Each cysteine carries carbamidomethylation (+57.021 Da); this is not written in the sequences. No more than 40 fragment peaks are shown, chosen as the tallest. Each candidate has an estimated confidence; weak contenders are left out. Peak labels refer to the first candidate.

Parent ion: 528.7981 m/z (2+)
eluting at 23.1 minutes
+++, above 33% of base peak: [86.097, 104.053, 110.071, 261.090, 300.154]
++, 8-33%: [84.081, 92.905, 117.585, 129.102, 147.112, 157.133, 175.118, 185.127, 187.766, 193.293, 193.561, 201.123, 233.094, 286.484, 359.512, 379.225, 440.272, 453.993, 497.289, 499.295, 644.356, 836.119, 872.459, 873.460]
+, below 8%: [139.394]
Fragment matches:
- 175.118: y1
- 440.272: y3
- 497.289: y4
- 644.356: y5
- 379.225: y6++
- 872.459: y7
- 185.127: b2
- 300.154: b3
- 157.133: a2
- 84.081: imm(K-NH3)
- 86.097: imm(L/I)
- 110.071: imm(H)
- 873.460: y7 isotope
First choice: LADIFGHKR (confidence 99%)
Chemical formula: C48H77N15O12 | Error: -5.6 ppm | Share of listed intensity explained: 56% | Residues the ladder does not order: L1-A2, H7-K8

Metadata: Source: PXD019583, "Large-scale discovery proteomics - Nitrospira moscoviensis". Sample organism: Nitrospira moscoviensis. Conditions of this sample: run type: fraction series; strain: M-1; genome: NZ_CP011801.1; material: cells; medium: NOB mineral salts medium with nitrite; setting: membrane bioreactor, steady state; extract: soluble protein fraction, high pH reversed-phase fractionated; fraction: high pH fraction 6. The protein sample was treated with trypsin for digestion. Instrument for these spectra: Q Exactive.